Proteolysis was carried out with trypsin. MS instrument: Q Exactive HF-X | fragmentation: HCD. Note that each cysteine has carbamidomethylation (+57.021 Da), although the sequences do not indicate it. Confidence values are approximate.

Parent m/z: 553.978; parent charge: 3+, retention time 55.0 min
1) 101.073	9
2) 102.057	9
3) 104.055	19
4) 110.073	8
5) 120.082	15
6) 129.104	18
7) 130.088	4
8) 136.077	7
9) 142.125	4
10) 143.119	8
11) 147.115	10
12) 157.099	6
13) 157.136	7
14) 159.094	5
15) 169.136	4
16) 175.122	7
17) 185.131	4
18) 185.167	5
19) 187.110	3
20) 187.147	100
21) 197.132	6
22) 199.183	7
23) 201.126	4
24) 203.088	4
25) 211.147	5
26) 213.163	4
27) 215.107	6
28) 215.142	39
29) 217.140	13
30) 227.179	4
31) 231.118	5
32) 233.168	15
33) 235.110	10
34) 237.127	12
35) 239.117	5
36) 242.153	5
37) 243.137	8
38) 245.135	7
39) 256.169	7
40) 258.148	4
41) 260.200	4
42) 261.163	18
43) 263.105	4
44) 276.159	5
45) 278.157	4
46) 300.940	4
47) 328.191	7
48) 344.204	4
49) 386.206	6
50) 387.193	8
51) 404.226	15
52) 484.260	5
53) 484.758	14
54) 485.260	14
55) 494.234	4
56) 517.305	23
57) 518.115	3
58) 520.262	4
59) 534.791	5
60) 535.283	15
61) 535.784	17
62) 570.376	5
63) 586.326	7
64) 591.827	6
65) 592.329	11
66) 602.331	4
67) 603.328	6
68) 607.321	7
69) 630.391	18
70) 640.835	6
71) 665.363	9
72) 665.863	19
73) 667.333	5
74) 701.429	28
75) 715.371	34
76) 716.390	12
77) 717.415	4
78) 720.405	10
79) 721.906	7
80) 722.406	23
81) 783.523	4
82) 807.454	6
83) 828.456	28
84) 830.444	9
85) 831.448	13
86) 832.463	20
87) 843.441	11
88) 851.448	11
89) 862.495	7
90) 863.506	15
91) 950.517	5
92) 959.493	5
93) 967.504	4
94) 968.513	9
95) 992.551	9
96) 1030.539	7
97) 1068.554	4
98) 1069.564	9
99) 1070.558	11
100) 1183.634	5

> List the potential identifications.
KGLSEAEIMAIIQEK
Estimated confidence: near certain, 99%

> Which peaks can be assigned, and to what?
ion	m/z
Imm-Q	101.073
Imm-E	102.057
Imm-M	104.055
y1-H2O	129.104
y1-NH3	130.088
y1	147.115
b5++	258.148
y2	276.159
y3-H2O	386.206
y3-NH3	387.193
y4	517.305
b6	586.326
y5	630.391
y6	701.429
b7	715.371
b8	828.456
y7	832.463
b9	959.493
b10	1030.539
Probable co-eluting peptide: GVVMILTDMK, 2+, precursor 553.81. Ions: b2 157.099, b3 256.169, y2 278.157, y4 494.234, y5 607.321, y6 720.405, y7 851.448, y8 950.517